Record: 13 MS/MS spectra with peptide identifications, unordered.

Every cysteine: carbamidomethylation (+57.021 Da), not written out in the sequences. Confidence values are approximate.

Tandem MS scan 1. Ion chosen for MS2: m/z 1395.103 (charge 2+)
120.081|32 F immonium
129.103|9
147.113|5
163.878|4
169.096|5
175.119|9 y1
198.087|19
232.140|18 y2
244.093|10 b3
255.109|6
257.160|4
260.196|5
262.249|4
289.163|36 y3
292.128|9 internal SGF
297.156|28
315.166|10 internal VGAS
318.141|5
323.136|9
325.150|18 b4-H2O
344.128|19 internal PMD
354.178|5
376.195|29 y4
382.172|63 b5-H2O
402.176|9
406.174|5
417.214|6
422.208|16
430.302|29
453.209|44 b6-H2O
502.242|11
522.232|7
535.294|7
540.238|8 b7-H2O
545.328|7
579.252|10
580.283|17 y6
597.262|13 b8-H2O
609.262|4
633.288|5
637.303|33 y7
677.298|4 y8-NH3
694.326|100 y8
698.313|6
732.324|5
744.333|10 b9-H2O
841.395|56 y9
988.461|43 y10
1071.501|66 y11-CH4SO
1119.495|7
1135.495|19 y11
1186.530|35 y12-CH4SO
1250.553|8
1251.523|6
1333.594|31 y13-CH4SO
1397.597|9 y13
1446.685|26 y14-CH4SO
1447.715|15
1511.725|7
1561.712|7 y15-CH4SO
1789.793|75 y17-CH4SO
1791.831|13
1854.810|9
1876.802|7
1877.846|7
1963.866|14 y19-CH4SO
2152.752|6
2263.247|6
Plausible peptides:
* EGGVGASGFSSPMDLFDM[Oxidation]FFGGGFSGGR, probability 0.90
Matched intensity: 73%

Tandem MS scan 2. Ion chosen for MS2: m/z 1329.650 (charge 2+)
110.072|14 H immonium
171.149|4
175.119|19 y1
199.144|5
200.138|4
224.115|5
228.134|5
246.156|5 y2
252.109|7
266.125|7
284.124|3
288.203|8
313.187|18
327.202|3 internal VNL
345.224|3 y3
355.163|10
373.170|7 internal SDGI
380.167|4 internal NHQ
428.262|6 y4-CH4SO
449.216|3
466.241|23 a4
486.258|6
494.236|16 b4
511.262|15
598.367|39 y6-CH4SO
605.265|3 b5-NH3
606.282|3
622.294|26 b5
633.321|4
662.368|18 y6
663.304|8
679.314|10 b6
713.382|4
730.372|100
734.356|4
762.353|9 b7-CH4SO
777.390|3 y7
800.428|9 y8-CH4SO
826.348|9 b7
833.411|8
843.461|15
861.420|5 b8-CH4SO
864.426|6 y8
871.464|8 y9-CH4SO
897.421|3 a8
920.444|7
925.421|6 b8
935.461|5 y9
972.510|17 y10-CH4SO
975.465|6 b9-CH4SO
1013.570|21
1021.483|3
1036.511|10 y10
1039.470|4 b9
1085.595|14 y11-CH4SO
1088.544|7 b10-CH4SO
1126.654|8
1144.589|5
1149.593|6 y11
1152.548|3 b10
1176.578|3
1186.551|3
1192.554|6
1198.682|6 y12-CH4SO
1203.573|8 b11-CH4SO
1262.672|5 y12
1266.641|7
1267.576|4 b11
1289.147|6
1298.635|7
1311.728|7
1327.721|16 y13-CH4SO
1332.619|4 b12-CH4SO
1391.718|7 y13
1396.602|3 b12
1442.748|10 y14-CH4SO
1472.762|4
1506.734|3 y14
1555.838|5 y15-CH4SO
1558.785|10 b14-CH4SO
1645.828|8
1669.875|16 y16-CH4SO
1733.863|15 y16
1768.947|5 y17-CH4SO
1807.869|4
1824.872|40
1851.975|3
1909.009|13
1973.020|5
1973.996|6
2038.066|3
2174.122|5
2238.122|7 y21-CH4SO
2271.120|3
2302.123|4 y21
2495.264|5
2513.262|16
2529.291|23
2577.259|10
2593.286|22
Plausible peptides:
* IENHQGM[Oxidation]VNLDEIITASDGIM[Oxidation]VAR, probability 0.99
Matched intensity: 48%

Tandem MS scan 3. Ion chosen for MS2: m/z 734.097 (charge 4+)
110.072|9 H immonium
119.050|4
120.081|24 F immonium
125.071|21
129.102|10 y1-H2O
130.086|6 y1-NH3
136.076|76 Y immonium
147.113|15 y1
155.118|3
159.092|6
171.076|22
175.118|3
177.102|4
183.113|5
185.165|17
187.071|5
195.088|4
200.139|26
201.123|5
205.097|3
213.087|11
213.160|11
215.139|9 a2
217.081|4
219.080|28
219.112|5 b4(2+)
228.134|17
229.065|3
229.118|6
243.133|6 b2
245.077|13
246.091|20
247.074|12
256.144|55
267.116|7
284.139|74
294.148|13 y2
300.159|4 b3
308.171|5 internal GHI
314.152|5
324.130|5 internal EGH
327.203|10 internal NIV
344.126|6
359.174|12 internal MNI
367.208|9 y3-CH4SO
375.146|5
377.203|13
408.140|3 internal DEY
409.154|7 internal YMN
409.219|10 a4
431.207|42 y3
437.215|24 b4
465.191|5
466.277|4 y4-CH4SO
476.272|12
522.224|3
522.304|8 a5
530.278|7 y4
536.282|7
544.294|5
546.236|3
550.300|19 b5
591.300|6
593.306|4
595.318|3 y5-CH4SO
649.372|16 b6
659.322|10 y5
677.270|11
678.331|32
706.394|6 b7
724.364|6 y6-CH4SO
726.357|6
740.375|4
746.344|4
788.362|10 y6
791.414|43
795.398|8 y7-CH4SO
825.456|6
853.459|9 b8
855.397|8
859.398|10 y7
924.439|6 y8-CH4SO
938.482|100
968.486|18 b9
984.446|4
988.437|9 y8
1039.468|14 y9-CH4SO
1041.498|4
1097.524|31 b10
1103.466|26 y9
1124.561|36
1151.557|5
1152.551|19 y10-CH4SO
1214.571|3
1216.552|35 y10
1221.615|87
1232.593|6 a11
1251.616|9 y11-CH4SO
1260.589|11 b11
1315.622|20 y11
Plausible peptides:
* IEGHIVGFDEYMNIVLDEAEEVHM[Oxidation]K, probability 0.99
Matched intensity: 43%

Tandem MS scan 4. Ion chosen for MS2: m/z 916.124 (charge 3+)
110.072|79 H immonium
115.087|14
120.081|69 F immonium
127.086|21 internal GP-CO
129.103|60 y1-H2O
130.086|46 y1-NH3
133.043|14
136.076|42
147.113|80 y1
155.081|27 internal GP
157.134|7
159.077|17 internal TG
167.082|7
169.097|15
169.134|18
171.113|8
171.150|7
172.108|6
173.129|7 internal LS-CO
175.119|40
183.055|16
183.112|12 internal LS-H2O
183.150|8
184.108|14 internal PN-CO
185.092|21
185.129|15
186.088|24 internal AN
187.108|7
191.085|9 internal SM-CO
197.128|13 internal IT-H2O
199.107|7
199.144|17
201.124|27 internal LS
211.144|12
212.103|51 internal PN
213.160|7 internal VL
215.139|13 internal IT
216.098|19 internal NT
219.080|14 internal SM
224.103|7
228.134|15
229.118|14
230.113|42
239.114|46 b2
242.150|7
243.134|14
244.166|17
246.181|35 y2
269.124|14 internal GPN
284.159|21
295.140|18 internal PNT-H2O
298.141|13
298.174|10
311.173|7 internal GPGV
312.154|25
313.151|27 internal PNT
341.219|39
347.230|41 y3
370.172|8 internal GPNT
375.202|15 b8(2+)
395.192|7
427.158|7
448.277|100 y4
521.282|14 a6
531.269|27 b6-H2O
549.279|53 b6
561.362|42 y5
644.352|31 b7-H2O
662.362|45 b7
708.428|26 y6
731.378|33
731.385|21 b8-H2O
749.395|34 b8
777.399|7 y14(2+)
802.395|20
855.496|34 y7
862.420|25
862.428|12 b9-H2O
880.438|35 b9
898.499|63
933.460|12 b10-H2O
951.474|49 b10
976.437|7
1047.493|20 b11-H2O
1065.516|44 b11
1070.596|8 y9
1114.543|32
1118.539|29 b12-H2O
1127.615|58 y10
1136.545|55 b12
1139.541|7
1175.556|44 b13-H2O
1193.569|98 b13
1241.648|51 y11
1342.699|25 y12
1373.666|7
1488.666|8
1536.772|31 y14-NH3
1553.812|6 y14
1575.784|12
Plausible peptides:
* HTGPGVLSMANAGPNTNGSQFFITTVK, probability 0.99
Matched intensity: 71%

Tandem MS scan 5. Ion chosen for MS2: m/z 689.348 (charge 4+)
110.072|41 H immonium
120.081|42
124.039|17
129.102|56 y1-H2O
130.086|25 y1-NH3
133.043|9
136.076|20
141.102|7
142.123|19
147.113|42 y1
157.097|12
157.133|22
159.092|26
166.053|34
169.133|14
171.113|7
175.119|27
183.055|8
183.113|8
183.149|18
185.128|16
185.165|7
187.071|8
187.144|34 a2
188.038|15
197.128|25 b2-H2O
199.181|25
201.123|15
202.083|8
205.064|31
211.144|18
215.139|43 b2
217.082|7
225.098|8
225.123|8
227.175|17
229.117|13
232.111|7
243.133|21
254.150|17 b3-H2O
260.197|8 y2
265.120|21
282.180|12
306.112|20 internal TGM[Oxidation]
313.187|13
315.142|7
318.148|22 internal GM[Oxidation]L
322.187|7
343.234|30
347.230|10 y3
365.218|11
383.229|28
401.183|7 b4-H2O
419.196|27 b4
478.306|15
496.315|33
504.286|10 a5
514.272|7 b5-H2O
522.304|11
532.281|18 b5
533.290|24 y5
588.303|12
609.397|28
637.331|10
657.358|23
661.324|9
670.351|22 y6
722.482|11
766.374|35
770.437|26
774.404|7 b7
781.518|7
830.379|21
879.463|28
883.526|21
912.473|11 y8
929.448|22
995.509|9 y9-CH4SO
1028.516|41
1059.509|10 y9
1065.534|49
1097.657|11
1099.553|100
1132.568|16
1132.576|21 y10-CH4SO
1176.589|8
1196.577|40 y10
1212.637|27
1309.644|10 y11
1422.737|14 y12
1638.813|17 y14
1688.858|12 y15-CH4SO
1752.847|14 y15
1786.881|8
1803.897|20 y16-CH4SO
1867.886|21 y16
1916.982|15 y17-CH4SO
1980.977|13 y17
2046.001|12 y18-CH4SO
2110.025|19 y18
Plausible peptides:
* ITGM[Oxidation]LLEIDNSELLHM[Oxidation]LEHGESLK, probability 0.99
Matched intensity: 37%

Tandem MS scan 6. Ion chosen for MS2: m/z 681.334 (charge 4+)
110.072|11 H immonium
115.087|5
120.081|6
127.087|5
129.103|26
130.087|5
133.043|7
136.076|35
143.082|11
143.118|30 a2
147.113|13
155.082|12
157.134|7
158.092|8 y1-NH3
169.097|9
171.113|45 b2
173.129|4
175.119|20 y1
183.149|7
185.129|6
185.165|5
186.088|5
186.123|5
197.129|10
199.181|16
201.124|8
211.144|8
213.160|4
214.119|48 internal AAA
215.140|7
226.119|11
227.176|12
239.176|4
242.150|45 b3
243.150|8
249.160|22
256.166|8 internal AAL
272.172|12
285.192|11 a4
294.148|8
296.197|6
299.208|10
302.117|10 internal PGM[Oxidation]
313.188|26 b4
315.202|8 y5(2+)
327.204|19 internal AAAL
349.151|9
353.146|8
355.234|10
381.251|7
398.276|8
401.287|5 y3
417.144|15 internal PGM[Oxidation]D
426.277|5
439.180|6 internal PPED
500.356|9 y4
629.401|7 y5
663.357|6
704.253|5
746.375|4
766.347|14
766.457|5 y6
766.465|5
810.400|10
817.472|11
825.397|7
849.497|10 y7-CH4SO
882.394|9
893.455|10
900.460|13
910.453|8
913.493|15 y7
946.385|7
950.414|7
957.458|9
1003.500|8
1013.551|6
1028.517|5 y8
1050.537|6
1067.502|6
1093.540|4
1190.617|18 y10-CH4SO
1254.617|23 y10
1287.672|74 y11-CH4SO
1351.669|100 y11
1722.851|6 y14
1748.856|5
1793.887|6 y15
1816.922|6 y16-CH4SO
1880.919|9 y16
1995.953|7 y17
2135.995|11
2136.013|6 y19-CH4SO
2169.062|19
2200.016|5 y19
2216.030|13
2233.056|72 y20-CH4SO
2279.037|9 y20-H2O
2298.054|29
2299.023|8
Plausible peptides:
* VAAALPGM[Oxidation]DSAENKPPEDM[Oxidation]HEVILR, probability 0.98
Matched intensity: 54%

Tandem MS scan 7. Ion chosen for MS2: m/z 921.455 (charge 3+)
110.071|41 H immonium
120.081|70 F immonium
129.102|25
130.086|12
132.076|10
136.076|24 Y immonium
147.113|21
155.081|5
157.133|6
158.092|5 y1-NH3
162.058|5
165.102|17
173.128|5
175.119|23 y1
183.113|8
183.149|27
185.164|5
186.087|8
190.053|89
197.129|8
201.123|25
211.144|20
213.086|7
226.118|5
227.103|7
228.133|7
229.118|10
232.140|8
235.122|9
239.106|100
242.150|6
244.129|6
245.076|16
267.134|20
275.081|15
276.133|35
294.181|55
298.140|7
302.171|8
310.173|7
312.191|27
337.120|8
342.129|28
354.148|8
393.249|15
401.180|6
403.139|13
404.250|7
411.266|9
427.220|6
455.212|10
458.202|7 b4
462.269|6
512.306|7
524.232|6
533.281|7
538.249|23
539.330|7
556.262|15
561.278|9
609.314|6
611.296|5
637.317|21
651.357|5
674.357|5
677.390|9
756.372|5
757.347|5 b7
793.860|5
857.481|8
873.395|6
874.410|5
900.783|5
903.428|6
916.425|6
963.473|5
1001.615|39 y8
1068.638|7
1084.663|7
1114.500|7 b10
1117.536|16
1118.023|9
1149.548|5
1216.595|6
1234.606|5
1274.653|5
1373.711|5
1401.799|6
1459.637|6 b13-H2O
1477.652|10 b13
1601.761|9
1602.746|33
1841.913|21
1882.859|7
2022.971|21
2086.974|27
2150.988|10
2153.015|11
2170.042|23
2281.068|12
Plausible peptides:
* RGEDGEIIEDEFSHM[Oxidation]PIVLQYLR, probability 0.90
Matched intensity: 17%

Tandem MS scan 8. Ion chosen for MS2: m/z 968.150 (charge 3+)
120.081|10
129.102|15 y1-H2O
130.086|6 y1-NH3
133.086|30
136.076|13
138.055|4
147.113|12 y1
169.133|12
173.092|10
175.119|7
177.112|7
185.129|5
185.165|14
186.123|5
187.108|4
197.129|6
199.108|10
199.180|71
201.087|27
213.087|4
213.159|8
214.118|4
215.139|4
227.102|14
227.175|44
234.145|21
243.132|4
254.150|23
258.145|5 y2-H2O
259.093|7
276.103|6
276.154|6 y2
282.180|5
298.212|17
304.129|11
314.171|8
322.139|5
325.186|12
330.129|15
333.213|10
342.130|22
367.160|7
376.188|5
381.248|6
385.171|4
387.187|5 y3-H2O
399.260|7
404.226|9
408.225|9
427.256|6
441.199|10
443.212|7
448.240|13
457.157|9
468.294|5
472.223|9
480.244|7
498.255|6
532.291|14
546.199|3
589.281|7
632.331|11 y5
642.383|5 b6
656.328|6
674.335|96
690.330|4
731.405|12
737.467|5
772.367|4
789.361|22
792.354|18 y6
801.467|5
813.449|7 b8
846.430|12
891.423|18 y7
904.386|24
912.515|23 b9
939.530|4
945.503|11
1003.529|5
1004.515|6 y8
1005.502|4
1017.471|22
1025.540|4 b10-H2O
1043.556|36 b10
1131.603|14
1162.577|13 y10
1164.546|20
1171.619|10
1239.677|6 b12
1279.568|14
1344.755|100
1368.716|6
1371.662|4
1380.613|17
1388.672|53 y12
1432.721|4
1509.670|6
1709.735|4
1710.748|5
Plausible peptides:
* KATLEVGNVMPVGAM[Oxidation]PEGTIVCNLEEK, probability 0.99
Matched intensity: 19%

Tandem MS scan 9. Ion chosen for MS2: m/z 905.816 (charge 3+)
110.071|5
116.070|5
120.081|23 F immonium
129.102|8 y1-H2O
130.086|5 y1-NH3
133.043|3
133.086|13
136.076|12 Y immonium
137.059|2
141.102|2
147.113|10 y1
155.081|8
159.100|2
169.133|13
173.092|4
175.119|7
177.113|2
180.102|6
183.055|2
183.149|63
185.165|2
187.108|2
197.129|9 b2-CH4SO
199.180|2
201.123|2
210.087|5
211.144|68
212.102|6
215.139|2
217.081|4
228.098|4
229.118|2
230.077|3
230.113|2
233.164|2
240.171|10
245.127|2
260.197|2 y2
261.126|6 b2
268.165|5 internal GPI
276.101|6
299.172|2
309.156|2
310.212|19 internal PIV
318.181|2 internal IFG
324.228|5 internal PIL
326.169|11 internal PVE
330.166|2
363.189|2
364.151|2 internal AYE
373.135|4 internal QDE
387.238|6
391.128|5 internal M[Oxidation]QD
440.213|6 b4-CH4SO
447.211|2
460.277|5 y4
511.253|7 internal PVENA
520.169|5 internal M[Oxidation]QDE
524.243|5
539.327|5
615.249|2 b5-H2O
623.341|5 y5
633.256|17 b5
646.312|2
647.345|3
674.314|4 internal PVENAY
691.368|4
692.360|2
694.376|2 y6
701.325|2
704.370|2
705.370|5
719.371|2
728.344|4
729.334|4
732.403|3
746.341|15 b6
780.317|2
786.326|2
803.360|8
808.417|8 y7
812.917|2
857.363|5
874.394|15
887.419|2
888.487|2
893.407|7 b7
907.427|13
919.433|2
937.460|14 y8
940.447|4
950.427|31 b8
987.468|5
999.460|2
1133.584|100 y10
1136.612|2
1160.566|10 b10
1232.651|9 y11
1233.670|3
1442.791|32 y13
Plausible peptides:
* IM[Oxidation]QDEIFGPILPIVPVENAYEAIK, probability 0.99
Matched intensity: 51%

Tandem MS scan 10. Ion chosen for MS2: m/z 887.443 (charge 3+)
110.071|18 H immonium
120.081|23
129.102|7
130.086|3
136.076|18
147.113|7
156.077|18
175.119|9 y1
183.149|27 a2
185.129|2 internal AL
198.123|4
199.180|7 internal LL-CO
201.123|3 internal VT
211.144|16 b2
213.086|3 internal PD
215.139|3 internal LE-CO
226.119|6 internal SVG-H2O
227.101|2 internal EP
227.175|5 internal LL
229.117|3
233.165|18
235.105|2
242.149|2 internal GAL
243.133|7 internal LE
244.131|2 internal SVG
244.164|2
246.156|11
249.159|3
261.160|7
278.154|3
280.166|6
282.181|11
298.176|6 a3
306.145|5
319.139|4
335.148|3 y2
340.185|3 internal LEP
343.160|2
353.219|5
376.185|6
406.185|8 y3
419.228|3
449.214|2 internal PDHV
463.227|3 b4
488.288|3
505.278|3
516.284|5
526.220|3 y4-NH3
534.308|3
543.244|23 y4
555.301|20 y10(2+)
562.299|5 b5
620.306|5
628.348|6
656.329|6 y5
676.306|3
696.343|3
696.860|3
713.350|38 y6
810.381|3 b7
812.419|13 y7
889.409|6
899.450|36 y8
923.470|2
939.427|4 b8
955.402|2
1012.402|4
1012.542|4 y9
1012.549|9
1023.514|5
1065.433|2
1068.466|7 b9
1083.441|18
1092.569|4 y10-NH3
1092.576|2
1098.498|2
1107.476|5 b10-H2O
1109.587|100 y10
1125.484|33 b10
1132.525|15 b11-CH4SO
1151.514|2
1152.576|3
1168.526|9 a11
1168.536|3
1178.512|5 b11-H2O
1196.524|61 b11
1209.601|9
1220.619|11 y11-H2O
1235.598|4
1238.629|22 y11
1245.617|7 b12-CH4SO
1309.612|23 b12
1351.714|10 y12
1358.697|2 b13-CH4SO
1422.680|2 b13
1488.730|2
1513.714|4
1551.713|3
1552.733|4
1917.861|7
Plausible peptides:
* LPDHVTM[Oxidation]EEGALLEPLSVGIHACR, probability 0.99
Matched intensity: 67%

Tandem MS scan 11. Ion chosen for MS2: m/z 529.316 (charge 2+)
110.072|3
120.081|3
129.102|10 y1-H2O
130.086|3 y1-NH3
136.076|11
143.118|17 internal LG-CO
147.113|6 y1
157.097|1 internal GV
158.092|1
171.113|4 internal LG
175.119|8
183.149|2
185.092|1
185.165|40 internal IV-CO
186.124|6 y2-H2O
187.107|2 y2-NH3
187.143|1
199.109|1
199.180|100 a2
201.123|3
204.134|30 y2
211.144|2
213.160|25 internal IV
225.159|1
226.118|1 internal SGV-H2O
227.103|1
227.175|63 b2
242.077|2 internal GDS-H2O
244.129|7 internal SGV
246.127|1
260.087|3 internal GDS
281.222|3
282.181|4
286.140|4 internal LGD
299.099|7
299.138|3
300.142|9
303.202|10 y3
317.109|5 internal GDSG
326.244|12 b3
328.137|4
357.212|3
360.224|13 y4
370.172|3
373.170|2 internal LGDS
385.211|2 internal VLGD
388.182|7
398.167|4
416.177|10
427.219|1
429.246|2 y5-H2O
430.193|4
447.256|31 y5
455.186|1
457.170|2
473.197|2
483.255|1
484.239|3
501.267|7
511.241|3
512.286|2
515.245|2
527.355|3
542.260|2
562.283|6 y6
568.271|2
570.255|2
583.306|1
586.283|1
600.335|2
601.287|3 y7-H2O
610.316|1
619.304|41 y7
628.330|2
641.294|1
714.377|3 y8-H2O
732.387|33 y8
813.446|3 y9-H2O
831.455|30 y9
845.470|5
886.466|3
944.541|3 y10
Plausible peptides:
* IIVLGDSGVGK, probability 0.98
Matched intensity: 77%

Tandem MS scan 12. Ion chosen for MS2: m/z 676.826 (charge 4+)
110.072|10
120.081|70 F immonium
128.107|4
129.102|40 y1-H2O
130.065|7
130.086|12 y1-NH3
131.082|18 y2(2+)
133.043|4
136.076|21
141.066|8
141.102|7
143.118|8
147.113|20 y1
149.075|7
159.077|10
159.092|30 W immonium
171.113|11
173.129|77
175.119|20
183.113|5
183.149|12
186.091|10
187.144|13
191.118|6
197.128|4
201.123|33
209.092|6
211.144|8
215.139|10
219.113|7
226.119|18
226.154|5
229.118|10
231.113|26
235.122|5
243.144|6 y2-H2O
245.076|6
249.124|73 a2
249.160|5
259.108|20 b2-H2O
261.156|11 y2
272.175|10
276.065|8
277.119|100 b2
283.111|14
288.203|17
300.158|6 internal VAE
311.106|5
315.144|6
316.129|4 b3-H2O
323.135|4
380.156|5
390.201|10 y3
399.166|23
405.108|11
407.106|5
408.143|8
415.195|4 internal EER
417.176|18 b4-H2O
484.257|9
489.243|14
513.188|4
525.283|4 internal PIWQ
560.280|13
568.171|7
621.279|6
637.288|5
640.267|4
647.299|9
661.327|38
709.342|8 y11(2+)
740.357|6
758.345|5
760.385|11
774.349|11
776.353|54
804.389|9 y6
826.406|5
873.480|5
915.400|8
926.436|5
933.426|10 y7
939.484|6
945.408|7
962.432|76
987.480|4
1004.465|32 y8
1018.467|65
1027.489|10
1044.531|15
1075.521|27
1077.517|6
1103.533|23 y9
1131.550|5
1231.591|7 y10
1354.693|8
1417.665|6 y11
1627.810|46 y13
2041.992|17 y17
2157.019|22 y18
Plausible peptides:
* EFGTIDGDNKPIWQVAEEREENK, probability 0.99
Matched intensity: 40%

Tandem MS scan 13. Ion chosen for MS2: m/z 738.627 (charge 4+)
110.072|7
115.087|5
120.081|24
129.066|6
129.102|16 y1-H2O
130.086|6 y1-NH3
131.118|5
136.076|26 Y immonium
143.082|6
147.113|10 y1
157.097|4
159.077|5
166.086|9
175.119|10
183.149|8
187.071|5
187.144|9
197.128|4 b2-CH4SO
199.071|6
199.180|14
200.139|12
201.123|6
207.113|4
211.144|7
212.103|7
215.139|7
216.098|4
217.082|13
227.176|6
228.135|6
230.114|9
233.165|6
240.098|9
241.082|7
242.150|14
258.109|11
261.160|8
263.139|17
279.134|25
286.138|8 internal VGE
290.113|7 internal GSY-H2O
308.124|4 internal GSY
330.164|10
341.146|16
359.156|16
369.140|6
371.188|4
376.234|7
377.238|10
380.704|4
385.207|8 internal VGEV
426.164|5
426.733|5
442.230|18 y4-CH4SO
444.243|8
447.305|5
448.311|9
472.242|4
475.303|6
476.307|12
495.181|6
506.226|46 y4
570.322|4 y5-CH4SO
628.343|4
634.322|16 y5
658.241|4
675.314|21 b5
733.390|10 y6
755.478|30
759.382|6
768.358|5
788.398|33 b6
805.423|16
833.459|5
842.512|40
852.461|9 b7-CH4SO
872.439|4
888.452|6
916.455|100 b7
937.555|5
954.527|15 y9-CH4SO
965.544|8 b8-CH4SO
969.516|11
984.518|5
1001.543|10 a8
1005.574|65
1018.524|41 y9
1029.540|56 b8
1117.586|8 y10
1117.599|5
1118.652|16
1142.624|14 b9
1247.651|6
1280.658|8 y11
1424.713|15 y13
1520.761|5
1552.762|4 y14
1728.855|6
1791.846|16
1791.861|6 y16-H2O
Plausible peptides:
* M[Oxidation]LREELQLLQEQGSYVGEVVKPM[Oxidation]DK, probability 0.99
Matched intensity: 43%

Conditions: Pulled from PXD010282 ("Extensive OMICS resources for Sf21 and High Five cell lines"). Organisms in this study: Spodoptera frugiperda and Trichoplusia ni. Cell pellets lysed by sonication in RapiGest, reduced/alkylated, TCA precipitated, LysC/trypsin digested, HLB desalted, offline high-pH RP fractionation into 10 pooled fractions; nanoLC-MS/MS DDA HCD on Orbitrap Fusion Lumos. The digest was prepared with trypsin. Processing: isotope clusters collapsed and converted to charge 1; other peaks left as measured.